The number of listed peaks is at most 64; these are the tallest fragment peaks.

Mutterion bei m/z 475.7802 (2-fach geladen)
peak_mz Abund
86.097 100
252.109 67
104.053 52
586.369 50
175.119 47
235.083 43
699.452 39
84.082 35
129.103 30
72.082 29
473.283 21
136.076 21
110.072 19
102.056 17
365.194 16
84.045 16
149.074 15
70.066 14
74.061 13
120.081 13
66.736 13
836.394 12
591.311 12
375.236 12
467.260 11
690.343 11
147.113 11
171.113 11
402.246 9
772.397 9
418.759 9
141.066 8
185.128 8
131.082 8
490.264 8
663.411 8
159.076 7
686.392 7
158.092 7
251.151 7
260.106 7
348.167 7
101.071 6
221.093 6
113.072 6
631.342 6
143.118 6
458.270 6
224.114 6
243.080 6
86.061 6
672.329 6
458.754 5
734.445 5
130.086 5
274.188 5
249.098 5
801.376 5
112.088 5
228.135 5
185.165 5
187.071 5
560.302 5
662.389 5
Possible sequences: {"NHILAGGIR": 0.99}
Modifications: none
Chemical formula: C41H71N15O11
Calculated monoisotopic mass: 949.5457 Da
Mass error: +0.1 ppm
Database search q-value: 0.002
Source protein: Dihydroorotase (pyrC, A1BAI7)
Residues: 204-212
Organism: Paracoccus denitrificans
Residues the ladder does not order: G6-I8
Peak assignments:
86.097  L/I immonium
110.072  H immonium
112.088  R-NH3 immonium
143.118  GI-CO internal
158.092  y_1-NH3
171.113  GI internal
175.119  y_1
185.128  LA internal
224.114  a_2
228.135  GGI internal
235.083  b_2-NH3
251.151  HI internal
252.109  b_2
348.167  b_3-NH3
365.194  b_3
402.246  y_4
418.759  y_8++
473.283  y_5
586.369  y_6
699.452  y_7

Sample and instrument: organism=Paracoccus denitrificans PD1222. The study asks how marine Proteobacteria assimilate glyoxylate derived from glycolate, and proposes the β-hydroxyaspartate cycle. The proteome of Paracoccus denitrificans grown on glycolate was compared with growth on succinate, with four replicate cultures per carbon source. Recorded for this sample: strain: PD1222; material: cells; time: mid-exponential phase; extract: SDS lysate, tryptic peptides (SP3). Proteins were cut into peptides with trypsin. Acquisition was done on Q Exactive.